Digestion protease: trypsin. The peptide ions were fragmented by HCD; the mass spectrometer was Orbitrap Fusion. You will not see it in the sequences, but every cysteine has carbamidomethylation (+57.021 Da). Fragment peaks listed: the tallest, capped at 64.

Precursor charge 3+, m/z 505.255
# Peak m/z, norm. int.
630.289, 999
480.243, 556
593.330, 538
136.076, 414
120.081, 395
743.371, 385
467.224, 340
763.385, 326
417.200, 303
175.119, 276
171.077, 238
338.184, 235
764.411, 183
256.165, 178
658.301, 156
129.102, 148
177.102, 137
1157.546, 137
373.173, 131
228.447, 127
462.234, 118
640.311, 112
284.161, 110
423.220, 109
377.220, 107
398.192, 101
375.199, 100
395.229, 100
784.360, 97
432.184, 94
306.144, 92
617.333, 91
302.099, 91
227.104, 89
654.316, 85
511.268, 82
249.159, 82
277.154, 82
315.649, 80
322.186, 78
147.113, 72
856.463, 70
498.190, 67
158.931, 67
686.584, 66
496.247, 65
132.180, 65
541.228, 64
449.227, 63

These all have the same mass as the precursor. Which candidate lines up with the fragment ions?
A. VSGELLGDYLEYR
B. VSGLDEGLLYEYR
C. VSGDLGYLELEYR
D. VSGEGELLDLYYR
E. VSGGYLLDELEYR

B (VSGLDEGLLYEYR). The b and y ions that match come to 5 for A, 9 for B, 3 for C, 3 for D and 3 for E.

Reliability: very strong
Fragment matches: 630.289 y4, 136.076 immonium Y, 743.371 y5, 467.224 y3, 175.119 y1, 338.184 y2, 658.301 b7, 1157.546 y9, 373.173 int SGLD, 302.099 int DEG, 315.649 y4 2+, 856.463 y6